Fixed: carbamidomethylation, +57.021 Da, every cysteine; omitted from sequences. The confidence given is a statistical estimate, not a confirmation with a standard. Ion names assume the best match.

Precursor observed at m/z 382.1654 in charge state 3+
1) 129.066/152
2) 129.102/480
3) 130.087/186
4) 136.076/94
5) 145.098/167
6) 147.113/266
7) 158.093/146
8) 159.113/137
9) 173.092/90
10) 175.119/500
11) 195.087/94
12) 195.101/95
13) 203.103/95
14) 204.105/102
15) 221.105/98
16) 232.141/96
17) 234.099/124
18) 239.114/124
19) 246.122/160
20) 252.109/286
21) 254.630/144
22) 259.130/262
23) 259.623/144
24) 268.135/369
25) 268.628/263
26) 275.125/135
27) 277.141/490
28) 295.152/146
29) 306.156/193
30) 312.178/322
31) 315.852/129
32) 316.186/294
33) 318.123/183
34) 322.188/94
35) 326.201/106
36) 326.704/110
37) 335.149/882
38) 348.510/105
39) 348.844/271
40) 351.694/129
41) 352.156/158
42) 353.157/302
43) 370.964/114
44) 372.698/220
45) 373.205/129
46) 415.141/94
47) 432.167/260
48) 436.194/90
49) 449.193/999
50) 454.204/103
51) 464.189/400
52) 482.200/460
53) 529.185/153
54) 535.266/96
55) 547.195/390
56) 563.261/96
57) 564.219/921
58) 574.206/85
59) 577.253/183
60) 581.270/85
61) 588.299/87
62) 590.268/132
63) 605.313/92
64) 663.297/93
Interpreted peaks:
  158.093 y1-NH3+
  175.119 y1+
  195.087 internal GH
  221.105 internal HT-H2O
  234.099 b3-H2O+
  239.114 internal HT
  252.109 b3+
  318.123 y2-NH3+
  335.149 y2+
  353.157 b4+
  432.167 y3-NH3+
  449.193 y3+
  454.204 a5+
  464.189 b5-H2O+
  482.200 b5+
  547.195 y4-NH3+
  563.261 b6-H2O+
  564.219 y4+
  581.270 b6+
Top candidate: GGHTEVDNCR, probability 0.99
Formula: C43H69N17O18S
Explained intensity: 46%
Cleavages seen: 7 of 9
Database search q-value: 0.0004
Order taken from the database: G1-H3

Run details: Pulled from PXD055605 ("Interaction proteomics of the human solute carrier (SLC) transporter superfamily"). Sample species: Homo sapiens. Recorded for this sample: strain: HEK 293 Jump In T-REx; material: cells; genotype: overexpression of strep-HA-tagged SLC15A3; treatment: doxycycline induction; dose: 1 µg/mL doxycycline; time: 24 h induction; medium: high-glucose DMEM with 10% FBS; extract: StrepTactin affinity purification. Digested with trypsin. Run on Q Exactive, fragmented with HCD.